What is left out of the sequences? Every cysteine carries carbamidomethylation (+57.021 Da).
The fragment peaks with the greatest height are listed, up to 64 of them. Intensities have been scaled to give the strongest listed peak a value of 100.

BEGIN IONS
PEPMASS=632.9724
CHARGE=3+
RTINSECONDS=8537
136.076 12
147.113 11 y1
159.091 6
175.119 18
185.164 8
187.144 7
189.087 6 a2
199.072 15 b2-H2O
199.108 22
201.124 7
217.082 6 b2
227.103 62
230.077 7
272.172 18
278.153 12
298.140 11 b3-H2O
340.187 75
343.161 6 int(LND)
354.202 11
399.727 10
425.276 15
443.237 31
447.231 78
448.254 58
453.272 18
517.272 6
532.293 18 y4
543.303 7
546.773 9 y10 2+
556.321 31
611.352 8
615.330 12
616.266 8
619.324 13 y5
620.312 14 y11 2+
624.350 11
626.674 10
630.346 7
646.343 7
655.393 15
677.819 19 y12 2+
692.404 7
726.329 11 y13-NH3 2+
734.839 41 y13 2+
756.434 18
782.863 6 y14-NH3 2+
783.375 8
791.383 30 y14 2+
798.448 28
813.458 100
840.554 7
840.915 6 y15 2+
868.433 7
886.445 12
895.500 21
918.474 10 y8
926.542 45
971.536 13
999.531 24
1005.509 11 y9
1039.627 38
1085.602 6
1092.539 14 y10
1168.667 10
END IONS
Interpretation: ESVLNDFSSGELSPCKK (99%)
Calculated mass: 1895.8935 Da | Precursor mass error: +1.0 ppm | Share of listed intensity explained: 22% | Cleavages seen: 11 of 16 | Measured neutral mass: 1895.895 Da | Residues the ladder does not order: E1-S2, G10-L12, P14-K16

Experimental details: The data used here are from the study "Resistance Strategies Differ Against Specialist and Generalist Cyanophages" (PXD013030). Recorded for this sample: organism: Synechococcus; treatment: cyanophage infection. The proteins were cleaved with trypsin. Instrument: Q Exactive (fragmentation by HCD).